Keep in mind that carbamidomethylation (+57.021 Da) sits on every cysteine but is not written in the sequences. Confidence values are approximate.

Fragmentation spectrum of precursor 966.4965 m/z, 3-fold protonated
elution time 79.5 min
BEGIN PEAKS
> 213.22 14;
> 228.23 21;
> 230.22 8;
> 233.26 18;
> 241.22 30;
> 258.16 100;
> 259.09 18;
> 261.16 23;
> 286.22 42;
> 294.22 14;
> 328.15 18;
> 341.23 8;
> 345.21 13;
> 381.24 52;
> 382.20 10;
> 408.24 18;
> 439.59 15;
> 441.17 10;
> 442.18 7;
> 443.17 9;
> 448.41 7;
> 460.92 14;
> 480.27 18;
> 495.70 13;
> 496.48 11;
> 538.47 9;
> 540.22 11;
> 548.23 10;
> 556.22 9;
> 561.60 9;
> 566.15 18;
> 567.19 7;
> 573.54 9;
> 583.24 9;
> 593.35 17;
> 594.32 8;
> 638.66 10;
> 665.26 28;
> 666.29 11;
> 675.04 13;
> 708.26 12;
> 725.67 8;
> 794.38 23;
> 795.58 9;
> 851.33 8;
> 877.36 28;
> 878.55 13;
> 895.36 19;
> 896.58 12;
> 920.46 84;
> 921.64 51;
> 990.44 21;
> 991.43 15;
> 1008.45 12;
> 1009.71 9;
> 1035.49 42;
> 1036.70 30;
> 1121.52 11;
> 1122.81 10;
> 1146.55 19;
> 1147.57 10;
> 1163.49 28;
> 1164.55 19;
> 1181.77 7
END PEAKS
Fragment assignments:
a2: 258.16
y8: 920.46
y3: 381.24
y8 isotope: 921.64
y9: 1035.49
b2: 286.22
y10: 1163.49
y10-NH3: 1146.55
y10 isotope: 1164.55
y4: 480.27
y5: 593.35
y8++: 460.92
y2: 294.22
y6: 708.26
y10-NH3 isotope: 1147.57
y3 isotope: 382.20
y5 isotope: 594.32
b7: 851.33
Peptide matches:
  WVPYFSAVETIINLTQDPDDLVSFK	probable, 90%
Modified residues: none
Theoretical neutral mass: 2896.4535 Da
Error: +4.9 ppm
Observed mass: 2896.468 Da
Stretches of unproven order: W1-V2, P3-A7, V8-T15, P18-D19, F24-K25

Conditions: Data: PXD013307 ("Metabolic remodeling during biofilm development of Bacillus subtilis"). Species: Bacillus subtilis subsp. subtilis NCIB 3610 = ATCC 6051 = DSM 10. Sample conditions: strain: NCIB 3610; material: pellicle biofilm cells; time: 28 h. Protease: trypsin. The method of fragmentation was HCD. Expect fragment mass errors of up to 0.5 m/z.